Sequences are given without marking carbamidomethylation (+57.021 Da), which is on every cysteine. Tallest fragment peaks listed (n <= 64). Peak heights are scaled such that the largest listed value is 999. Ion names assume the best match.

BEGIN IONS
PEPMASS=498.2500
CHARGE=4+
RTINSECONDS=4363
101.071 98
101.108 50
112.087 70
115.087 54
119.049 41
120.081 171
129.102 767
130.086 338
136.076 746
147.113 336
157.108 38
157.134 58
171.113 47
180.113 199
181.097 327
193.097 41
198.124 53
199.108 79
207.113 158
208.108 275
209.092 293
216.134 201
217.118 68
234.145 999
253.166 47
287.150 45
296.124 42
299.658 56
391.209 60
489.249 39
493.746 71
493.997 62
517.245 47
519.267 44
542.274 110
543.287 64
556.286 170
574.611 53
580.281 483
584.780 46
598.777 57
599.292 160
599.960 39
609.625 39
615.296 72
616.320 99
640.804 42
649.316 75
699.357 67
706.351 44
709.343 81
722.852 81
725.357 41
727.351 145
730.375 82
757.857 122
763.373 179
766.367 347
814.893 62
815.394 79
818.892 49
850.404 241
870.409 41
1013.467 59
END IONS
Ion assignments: [(234.145, "y2+"), (129.102, "y1-H2O+"), (136.076, "imm. Y"), (130.086, "y1-NH3+"), (147.113, "y1+"), (209.092, "b2-NH3+"), (208.108, "b2-H2O+"), (216.134, "y2-H2O+"), (120.081, "imm. F"), (599.292, "b5-NH3+"), (727.351, "b6-NH3+"), (542.274, "y10++"), (616.320, "b5+"), (101.071, "a1+"), (615.296, "b16+++"), (493.746, "parent-H2O++++"), (112.087, "imm. R-NH3"), (217.118, "y2-NH3+"), (493.997, "parent-NH3++++"), (391.209, "int(SFR)"), (598.777, "b10-H2O++"), (299.658, "b5-H2O++"), (198.124, "a2+"), (101.108, "imm. K"), (517.245, "b9-H2O++"), (519.267, "int(SFRQ)"), (296.124, "b3-NH3+"), (870.409, "b15-NH3++")]
Candidates, best first:
* QPSFRQYSGYLRASDSK (0.90)
Matched intensity: 60%; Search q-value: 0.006; Taxon: Mus musculus

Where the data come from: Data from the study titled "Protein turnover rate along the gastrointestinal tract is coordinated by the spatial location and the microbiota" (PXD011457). The sample material stems from Mus musculus. Protease: trypsin. Fragment ions were generated by HCD.